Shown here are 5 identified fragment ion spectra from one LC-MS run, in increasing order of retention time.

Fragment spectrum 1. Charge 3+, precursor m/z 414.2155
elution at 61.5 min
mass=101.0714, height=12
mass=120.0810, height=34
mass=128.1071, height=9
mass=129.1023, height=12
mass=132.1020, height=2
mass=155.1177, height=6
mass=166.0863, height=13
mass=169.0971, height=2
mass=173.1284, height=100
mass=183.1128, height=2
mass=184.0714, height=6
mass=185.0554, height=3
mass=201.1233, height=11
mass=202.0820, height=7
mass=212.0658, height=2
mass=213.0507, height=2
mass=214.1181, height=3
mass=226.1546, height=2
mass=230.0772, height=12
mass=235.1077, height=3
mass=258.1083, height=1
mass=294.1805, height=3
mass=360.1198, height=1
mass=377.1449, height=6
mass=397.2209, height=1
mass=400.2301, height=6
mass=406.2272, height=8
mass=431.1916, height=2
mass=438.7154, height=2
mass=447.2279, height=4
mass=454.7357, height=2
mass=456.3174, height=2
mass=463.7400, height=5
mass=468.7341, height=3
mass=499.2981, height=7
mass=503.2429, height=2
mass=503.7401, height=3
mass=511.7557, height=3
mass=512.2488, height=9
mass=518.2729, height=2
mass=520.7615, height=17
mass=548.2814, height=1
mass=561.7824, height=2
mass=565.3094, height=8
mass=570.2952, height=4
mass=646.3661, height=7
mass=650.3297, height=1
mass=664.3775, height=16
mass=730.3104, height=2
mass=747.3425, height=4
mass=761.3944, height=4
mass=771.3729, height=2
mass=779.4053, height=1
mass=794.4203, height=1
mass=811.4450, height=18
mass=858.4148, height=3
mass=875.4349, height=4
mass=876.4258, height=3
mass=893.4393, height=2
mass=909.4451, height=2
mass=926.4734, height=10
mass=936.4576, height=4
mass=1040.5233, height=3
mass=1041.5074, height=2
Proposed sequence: TVNDFVRDKF
ID confidence: 99%
PTMs: none | Formula: C56H85N15O17 | Monoisotopic mass: 1239.6248 Da | Matched intensity: 74%
Peak labels:
mass=101.0714, height=12 <unassigned>
mass=120.0810, height=34 <imm(F)>
mass=128.1071, height=9 <unassigned>
mass=129.1023, height=12 <unassigned>
mass=132.1020, height=2 <unassigned>
mass=155.1177, height=6 <unassigned>
mass=166.0863, height=13 <y1>
mass=169.0971, height=2 <unassigned>
mass=173.1284, height=100 <a2>
mass=183.1128, height=2 <b2-H2O>
mass=184.0714, height=6 <unassigned>
mass=185.0554, height=3 <unassigned>
mass=201.1233, height=11 <b2>
mass=202.0820, height=7 <internal ND-CO>
mass=212.0658, height=2 <unassigned>
mass=213.0507, height=2 <unassigned>
mass=214.1181, height=3 <internal VN>
mass=226.1546, height=2 <unassigned>
mass=230.0772, height=12 <internal ND>
mass=235.1077, height=3 <unassigned>
mass=258.1083, height=1 <unassigned>
mass=294.1805, height=3 <y2>
mass=360.1198, height=1 <unassigned>
mass=377.1449, height=6 <internal NDF>
mass=397.2209, height=1 <y6-H2O++>
mass=400.2301, height=6 <internal RDK>
mass=406.2272, height=8 <y6++>
mass=431.1916, height=2 <unassigned>
mass=438.7154, height=2 <unassigned>
mass=447.2279, height=4 <unassigned>
mass=454.7357, height=2 <y7-H2O++>
mass=456.3174, height=2 <unassigned>
mass=463.7400, height=5 <y7++>
mass=468.7341, height=3 <unassigned>
mass=499.2981, height=7 <internal VRDK>
mass=503.2429, height=2 <unassigned>
mass=503.7401, height=3 <unassigned>
mass=511.7557, height=3 <y8-H2O++>
mass=512.2488, height=9 <y8-NH3++>
mass=518.2729, height=2 <internal DFVR>
mass=520.7615, height=17 <y8++>
mass=548.2814, height=1 <y4-NH3>
mass=561.7824, height=2 <y9-NH3++>
mass=565.3094, height=8 <y4>
mass=570.2952, height=4 <y9++>
mass=646.3661, height=7 <y5-H2O>
mass=650.3297, height=1 <unassigned>
mass=664.3775, height=16 <y5>
mass=730.3104, height=2 <unassigned>
mass=747.3425, height=4 <unassigned>
mass=761.3944, height=4 <unassigned>
mass=771.3729, height=2 <unassigned>
mass=779.4053, height=1 <unassigned>
mass=794.4203, height=1 <y6-NH3>
mass=811.4450, height=18 <y6>
mass=858.4148, height=3 <unassigned>
mass=875.4349, height=4 <unassigned>
mass=876.4258, height=3 <unassigned>
mass=893.4393, height=2 <unassigned>
mass=909.4451, height=2 <y7-NH3>
mass=926.4734, height=10 <y7>
mass=936.4576, height=4 <unassigned>
mass=1040.5233, height=3 <y8>
mass=1041.5074, height=2 <unassigned>

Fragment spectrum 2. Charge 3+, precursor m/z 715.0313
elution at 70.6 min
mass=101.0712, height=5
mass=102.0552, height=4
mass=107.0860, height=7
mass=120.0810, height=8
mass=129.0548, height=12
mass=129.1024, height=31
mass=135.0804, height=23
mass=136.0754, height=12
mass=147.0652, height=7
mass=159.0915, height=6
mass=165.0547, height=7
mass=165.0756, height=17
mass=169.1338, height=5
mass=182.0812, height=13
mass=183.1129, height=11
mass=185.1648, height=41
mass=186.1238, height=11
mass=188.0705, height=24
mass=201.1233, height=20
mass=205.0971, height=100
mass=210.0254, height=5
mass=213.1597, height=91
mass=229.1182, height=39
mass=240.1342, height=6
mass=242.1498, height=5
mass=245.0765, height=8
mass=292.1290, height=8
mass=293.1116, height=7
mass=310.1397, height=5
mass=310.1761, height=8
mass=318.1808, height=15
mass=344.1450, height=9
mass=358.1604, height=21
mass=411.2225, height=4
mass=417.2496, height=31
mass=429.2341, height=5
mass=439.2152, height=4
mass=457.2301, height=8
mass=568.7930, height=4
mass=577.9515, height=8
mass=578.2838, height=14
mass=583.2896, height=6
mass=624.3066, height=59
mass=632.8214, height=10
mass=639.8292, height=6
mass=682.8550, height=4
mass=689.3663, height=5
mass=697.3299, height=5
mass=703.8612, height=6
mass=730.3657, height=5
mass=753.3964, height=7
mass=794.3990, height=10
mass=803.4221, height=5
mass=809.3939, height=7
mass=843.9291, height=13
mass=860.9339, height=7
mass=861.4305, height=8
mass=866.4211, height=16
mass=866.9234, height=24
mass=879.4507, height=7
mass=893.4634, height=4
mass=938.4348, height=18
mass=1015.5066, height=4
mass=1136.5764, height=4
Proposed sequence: LDEVVAAGSTRQHLDQLQY
ID confidence: 99%
PTMs: none | Formula: C92H147N27O32 | Monoisotopic mass: 2142.0705 Da | Matched intensity: 22%
Peak labels:
mass=101.0712, height=5 <imm(Q)>
mass=102.0552, height=4 <imm(E)>
mass=107.0860, height=7 <unassigned>
mass=120.0810, height=8 <unassigned>
mass=129.0548, height=12 <unassigned>
mass=129.1024, height=31 <unassigned>
mass=135.0804, height=23 <unassigned>
mass=136.0754, height=12 <imm(Y)>
mass=147.0652, height=7 <unassigned>
mass=159.0915, height=6 <unassigned>
mass=165.0547, height=7 <unassigned>
mass=165.0756, height=17 <unassigned>
mass=169.1338, height=5 <unassigned>
mass=182.0812, height=13 <y1>
mass=183.1129, height=11 <unassigned>
mass=185.1648, height=41 <unassigned>
mass=186.1238, height=11 <unassigned>
mass=188.0705, height=24 <unassigned>
mass=201.1233, height=20 <a2>
mass=205.0971, height=100 <unassigned>
mass=210.0254, height=5 <unassigned>
mass=213.1597, height=91 <unassigned>
mass=229.1182, height=39 <b2>
mass=240.1342, height=6 <unassigned>
mass=242.1498, height=5 <unassigned>
mass=245.0765, height=8 <unassigned>
mass=292.1290, height=8 <y2-H2O>
mass=293.1116, height=7 <y2-NH3>
mass=310.1397, height=5 <y2>
mass=310.1761, height=8 <unassigned>
mass=318.1808, height=15 <unassigned>
mass=344.1450, height=9 <unassigned>
mass=358.1604, height=21 <b3>
mass=411.2225, height=4 <unassigned>
mass=417.2496, height=31 <unassigned>
mass=429.2341, height=5 <a4>
mass=439.2152, height=4 <b4-H2O>
mass=457.2301, height=8 <b4>
mass=568.7930, height=4 <unassigned>
mass=577.9515, height=8 <unassigned>
mass=578.2838, height=14 <unassigned>
mass=583.2896, height=6 <unassigned>
mass=624.3066, height=59 <unassigned>
mass=632.8214, height=10 <unassigned>
mass=639.8292, height=6 <unassigned>
mass=682.8550, height=4 <b13++>
mass=689.3663, height=5 <unassigned>
mass=697.3299, height=5 <unassigned>
mass=703.8612, height=6 <unassigned>
mass=730.3657, height=5 <unassigned>
mass=753.3964, height=7 <unassigned>
mass=794.3990, height=10 <y14++>
mass=803.4221, height=5 <unassigned>
mass=809.3939, height=7 <unassigned>
mass=843.9291, height=13 <y15++>
mass=860.9339, height=7 <b16++>
mass=861.4305, height=8 <b16++ M+1>
mass=866.4211, height=16 <unassigned>
mass=866.9234, height=24 <unassigned>
mass=879.4507, height=7 <unassigned>
mass=893.4634, height=4 <y16++>
mass=938.4348, height=18 <unassigned>
mass=1015.5066, height=4 <y18++>
mass=1136.5764, height=4 <unassigned>

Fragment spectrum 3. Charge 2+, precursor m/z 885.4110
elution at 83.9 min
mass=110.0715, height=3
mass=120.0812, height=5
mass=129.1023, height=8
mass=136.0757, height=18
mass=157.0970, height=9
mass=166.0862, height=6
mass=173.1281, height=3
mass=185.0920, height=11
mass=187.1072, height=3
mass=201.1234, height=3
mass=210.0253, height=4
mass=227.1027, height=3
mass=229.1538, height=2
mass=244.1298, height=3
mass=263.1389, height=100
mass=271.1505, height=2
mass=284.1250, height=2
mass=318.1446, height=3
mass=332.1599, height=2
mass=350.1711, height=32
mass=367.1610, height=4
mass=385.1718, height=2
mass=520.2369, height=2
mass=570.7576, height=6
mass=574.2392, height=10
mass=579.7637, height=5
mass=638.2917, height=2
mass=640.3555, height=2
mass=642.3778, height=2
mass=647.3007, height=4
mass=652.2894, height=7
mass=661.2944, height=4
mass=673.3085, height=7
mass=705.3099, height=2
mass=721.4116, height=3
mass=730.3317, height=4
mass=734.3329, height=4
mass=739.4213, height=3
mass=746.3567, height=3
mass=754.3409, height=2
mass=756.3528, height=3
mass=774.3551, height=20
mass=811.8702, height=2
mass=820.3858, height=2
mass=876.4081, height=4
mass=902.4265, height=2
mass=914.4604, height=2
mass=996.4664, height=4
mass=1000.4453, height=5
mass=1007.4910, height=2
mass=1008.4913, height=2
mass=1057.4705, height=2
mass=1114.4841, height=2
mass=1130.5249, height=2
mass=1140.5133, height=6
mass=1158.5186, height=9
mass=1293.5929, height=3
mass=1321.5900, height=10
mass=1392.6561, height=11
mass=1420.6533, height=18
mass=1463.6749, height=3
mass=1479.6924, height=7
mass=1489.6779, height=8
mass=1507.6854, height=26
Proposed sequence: NRMGDVTPEGTYVSPF
ID confidence: 99%
PTMs: none | Formula: C77H116N20O26S | Monoisotopic mass: 1768.8090 Da | Matched intensity: 85%
Peak labels:
mass=110.0715, height=3 <unassigned>
mass=120.0812, height=5 <imm(F)>
mass=129.1023, height=8 <unassigned>
mass=136.0757, height=18 <imm(Y)>
mass=157.0970, height=9 <internal SP-CO>
mass=166.0862, height=6 <y1>
mass=173.1281, height=3 <internal VT-CO>
mass=185.0920, height=11 <internal SP>
mass=187.1072, height=3 <internal VS>
mass=201.1234, height=3 <internal VT>
mass=210.0253, height=4 <unassigned>
mass=227.1027, height=3 <internal PE>
mass=229.1538, height=2 <unassigned>
mass=244.1298, height=3 <unassigned>
mass=263.1389, height=100 <y2>
mass=271.1505, height=2 <b2>
mass=284.1250, height=2 <internal PEG>
mass=318.1446, height=3 <unassigned>
mass=332.1599, height=2 <y3-H2O>
mass=350.1711, height=32 <y3>
mass=367.1610, height=4 <unassigned>
mass=385.1718, height=2 <internal TPEG>
mass=520.2369, height=2 <b10-H2O++>
mass=570.7576, height=6 <b11-H2O++>
mass=574.2392, height=10 <b5>
mass=579.7637, height=5 <b11++>
mass=638.2917, height=2 <unassigned>
mass=640.3555, height=2 <unassigned>
mass=642.3778, height=2 <unassigned>
mass=647.3007, height=4 <internal PEGTYV>
mass=652.2894, height=7 <b12-H2O++>
mass=661.2944, height=4 <b12++>
mass=673.3085, height=7 <b6>
mass=705.3099, height=2 <unassigned>
mass=721.4116, height=3 <unassigned>
mass=730.3317, height=4 <unassigned>
mass=734.3329, height=4 <unassigned>
mass=739.4213, height=3 <unassigned>
mass=746.3567, height=3 <a7>
mass=754.3409, height=2 <b14++>
mass=756.3528, height=3 <unassigned>
mass=774.3551, height=20 <b7>
mass=811.8702, height=2 <unassigned>
mass=820.3858, height=2 <unassigned>
mass=876.4081, height=4 <prec-H2O++>
mass=902.4265, height=2 <unassigned>
mass=914.4604, height=2 <unassigned>
mass=996.4664, height=4 <y9>
mass=1000.4453, height=5 <b9>
mass=1007.4910, height=2 <unassigned>
mass=1008.4913, height=2 <unassigned>
mass=1057.4705, height=2 <b10>
mass=1114.4841, height=2 <unassigned>
mass=1130.5249, height=2 <a11>
mass=1140.5133, height=6 <b11-H2O>
mass=1158.5186, height=9 <b11>
mass=1293.5929, height=3 <y12-H2O>
mass=1321.5900, height=10 <b12>
mass=1392.6561, height=11 <a13>
mass=1420.6533, height=18 <b13>
mass=1463.6749, height=3 <unassigned>
mass=1479.6924, height=7 <a14>
mass=1489.6779, height=8 <b14-H2O>
mass=1507.6854, height=26 <b14>

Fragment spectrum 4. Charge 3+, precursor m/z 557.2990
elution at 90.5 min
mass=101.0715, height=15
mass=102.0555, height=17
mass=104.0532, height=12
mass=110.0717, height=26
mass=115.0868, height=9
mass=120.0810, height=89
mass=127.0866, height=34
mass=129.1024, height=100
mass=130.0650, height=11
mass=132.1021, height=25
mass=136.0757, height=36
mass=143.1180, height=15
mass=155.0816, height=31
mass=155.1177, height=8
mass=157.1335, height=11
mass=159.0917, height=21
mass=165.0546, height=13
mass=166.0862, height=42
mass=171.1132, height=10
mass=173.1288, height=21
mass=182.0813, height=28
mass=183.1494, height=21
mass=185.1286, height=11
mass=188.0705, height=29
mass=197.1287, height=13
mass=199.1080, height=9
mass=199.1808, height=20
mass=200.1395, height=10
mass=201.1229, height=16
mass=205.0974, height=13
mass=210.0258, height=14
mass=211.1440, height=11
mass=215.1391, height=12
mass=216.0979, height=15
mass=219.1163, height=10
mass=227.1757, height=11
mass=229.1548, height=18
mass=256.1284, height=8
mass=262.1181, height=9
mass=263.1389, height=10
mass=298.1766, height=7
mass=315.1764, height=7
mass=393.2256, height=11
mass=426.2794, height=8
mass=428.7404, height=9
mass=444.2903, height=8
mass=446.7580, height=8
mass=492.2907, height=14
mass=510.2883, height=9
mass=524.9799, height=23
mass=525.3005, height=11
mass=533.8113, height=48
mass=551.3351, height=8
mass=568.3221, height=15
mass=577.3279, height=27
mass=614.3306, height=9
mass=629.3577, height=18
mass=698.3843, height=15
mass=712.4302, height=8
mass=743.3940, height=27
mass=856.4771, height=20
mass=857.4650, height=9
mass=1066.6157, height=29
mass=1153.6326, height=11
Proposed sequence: GPTNFSPIINHVARF
ID confidence: 99%
PTMs: none | Formula: C77H116N22O20 | Monoisotopic mass: 1668.8736 Da | Matched intensity: 40%
Peak labels:
mass=101.0715, height=15 <unassigned>
mass=102.0555, height=17 <unassigned>
mass=104.0532, height=12 <unassigned>
mass=110.0717, height=26 <imm(H)>
mass=115.0868, height=9 <unassigned>
mass=120.0810, height=89 <imm(F)>
mass=127.0866, height=34 <a2>
mass=129.1024, height=100 <unassigned>
mass=130.0650, height=11 <unassigned>
mass=132.1021, height=25 <unassigned>
mass=136.0757, height=36 <unassigned>
mass=143.1180, height=15 <unassigned>
mass=155.0816, height=31 <b2>
mass=155.1177, height=8 <unassigned>
mass=157.1335, height=11 <unassigned>
mass=159.0917, height=21 <unassigned>
mass=165.0546, height=13 <unassigned>
mass=166.0862, height=42 <y1>
mass=171.1132, height=10 <unassigned>
mass=173.1288, height=21 <unassigned>
mass=182.0813, height=28 <unassigned>
mass=183.1494, height=21 <unassigned>
mass=185.1286, height=11 <unassigned>
mass=188.0705, height=29 <unassigned>
mass=197.1287, height=13 <unassigned>
mass=199.1080, height=9 <unassigned>
mass=199.1808, height=20 <unassigned>
mass=200.1395, height=10 <unassigned>
mass=201.1229, height=16 <unassigned>
mass=205.0974, height=13 <unassigned>
mass=210.0258, height=14 <unassigned>
mass=211.1440, height=11 <unassigned>
mass=215.1391, height=12 <unassigned>
mass=216.0979, height=15 <unassigned>
mass=219.1163, height=10 <unassigned>
mass=227.1757, height=11 <unassigned>
mass=229.1548, height=18 <unassigned>
mass=256.1284, height=8 <b3>
mass=262.1181, height=9 <unassigned>
mass=263.1389, height=10 <unassigned>
mass=298.1766, height=7 <internal SPI>
mass=315.1764, height=7 <y5++>
mass=393.2256, height=11 <y3>
mass=426.2794, height=8 <unassigned>
mass=428.7404, height=9 <y7++>
mass=444.2903, height=8 <unassigned>
mass=446.7580, height=8 <unassigned>
mass=492.2907, height=14 <y4>
mass=510.2883, height=9 <unassigned>
mass=524.9799, height=23 <unassigned>
mass=525.3005, height=11 <y9-NH3++>
mass=533.8113, height=48 <y9++>
mass=551.3351, height=8 <unassigned>
mass=568.3221, height=15 <y10-H2O++>
mass=577.3279, height=27 <y10++>
mass=614.3306, height=9 <unassigned>
mass=629.3577, height=18 <y5>
mass=698.3843, height=15 <unassigned>
mass=712.4302, height=8 <unassigned>
mass=743.3940, height=27 <y6>
mass=856.4771, height=20 <y7>
mass=857.4650, height=9 <unassigned>
mass=1066.6157, height=29 <y9>
mass=1153.6326, height=11 <unassigned>

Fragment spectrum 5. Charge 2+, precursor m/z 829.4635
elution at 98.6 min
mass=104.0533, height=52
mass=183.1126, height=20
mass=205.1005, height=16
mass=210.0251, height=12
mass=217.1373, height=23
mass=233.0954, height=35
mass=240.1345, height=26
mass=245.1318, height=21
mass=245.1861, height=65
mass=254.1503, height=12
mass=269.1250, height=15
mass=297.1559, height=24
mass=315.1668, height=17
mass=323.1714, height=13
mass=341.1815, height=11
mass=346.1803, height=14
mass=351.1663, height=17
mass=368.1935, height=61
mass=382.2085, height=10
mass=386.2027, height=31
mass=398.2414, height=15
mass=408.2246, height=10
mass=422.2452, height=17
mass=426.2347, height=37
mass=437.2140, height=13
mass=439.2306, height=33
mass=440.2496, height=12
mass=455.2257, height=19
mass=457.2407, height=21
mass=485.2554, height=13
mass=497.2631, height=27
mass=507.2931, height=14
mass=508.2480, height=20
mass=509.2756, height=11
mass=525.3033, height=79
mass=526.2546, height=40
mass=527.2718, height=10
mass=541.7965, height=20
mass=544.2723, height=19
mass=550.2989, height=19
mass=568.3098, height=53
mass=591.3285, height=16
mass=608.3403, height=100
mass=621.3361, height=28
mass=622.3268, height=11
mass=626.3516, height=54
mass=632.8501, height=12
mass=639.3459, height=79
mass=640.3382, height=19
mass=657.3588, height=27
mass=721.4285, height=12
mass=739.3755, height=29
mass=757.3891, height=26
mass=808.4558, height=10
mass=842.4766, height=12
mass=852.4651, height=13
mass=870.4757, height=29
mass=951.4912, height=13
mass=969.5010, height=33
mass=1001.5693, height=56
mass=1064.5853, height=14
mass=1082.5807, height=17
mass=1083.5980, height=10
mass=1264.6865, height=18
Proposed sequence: ASVGAASIPSAGLVTMLL
ID confidence: 90%
PTMs: none | Formula: C73H128N18O23S | Monoisotopic mass: 1656.9120 Da | Matched intensity: 44%
Peak labels:
mass=104.0533, height=52 <imm(M)>
mass=183.1126, height=20 <unassigned>
mass=205.1005, height=16 <unassigned>
mass=210.0251, height=12 <unassigned>
mass=217.1373, height=23 <unassigned>
mass=233.0954, height=35 <unassigned>
mass=240.1345, height=26 <b3-H2O>
mass=245.1318, height=21 <unassigned>
mass=245.1861, height=65 <y2>
mass=254.1503, height=12 <unassigned>
mass=269.1250, height=15 <unassigned>
mass=297.1559, height=24 <b4-H2O>
mass=315.1668, height=17 <b4>
mass=323.1714, height=13 <unassigned>
mass=341.1815, height=11 <unassigned>
mass=346.1803, height=14 <internal TML>
mass=351.1663, height=17 <unassigned>
mass=368.1935, height=61 <b5-H2O>
mass=382.2085, height=10 <unassigned>
mass=386.2027, height=31 <b5>
mass=398.2414, height=15 <unassigned>
mass=408.2246, height=10 <unassigned>
mass=422.2452, height=17 <unassigned>
mass=426.2347, height=37 <internal PSAGL>
mass=437.2140, height=13 <unassigned>
mass=439.2306, height=33 <b6-H2O>
mass=440.2496, height=12 <unassigned>
mass=455.2257, height=19 <unassigned>
mass=457.2407, height=21 <b6>
mass=485.2554, height=13 <unassigned>
mass=497.2631, height=27 <unassigned>
mass=507.2931, height=14 <unassigned>
mass=508.2480, height=20 <unassigned>
mass=509.2756, height=11 <unassigned>
mass=525.3033, height=79 <internal PSAGLV>
mass=526.2546, height=40 <unassigned>
mass=527.2718, height=10 <unassigned>
mass=541.7965, height=20 <unassigned>
mass=544.2723, height=19 <b7>
mass=550.2989, height=19 <unassigned>
mass=568.3098, height=53 <unassigned>
mass=591.3285, height=16 <unassigned>
mass=608.3403, height=100 <unassigned>
mass=621.3361, height=28 <unassigned>
mass=622.3268, height=11 <unassigned>
mass=626.3516, height=54 <unassigned>
mass=632.8501, height=12 <unassigned>
mass=639.3459, height=79 <b8-H2O>
mass=640.3382, height=19 <unassigned>
mass=657.3588, height=27 <b8>
mass=721.4285, height=12 <unassigned>
mass=739.3755, height=29 <unassigned>
mass=757.3891, height=26 <unassigned>
mass=808.4558, height=10 <unassigned>
mass=842.4766, height=12 <unassigned>
mass=852.4651, height=13 <unassigned>
mass=870.4757, height=29 <unassigned>
mass=951.4912, height=13 <b12-H2O>
mass=969.5010, height=33 <b12>
mass=1001.5693, height=56 <y10>
mass=1064.5853, height=14 <unassigned>
mass=1082.5807, height=17 <b13>
mass=1083.5980, height=10 <unassigned>
mass=1264.6865, height=18 <b15-H2O>

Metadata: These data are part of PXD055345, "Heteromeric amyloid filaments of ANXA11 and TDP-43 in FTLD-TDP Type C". The sample originates from Homo sapiens. Proteins were subjected to digestion with chymotrypsin. Instrument: Q Exactive Plus; fragmentation: HCD.